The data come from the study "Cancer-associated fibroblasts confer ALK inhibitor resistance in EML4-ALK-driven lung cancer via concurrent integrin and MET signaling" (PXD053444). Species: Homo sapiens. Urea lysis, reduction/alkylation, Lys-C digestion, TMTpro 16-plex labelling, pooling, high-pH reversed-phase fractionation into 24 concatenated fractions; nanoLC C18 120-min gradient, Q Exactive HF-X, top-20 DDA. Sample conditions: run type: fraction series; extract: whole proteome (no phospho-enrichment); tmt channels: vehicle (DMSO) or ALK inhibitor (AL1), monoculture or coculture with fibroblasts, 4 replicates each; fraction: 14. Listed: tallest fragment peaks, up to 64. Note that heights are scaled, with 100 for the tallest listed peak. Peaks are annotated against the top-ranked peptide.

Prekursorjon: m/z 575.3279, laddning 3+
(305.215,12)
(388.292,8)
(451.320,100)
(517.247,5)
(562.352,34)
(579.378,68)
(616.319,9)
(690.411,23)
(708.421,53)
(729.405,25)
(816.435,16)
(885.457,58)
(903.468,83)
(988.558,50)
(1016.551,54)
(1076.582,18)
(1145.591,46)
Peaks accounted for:
* 305.215 = tag ion
* 451.320 = y1
* 517.247 = b4
* 562.352 = y2-NH3
* 579.378 = y2
* 616.319 = b5
* 690.411 = y3-H2O
* 708.421 = y3
* 729.405 = b6
* 816.435 = b7
* 885.457 = b8-H2O
* 903.468 = b8
* 988.558 = a9
* 1016.551 = b9
* 1145.591 = b10
Best candidate: SSWRVISSIEQK[+304.2071] 99%
Monoisotopic mass: 1722.9589 Da | Bonds covered: 8 of 11 | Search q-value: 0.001 | Order taken from the database: S1-R4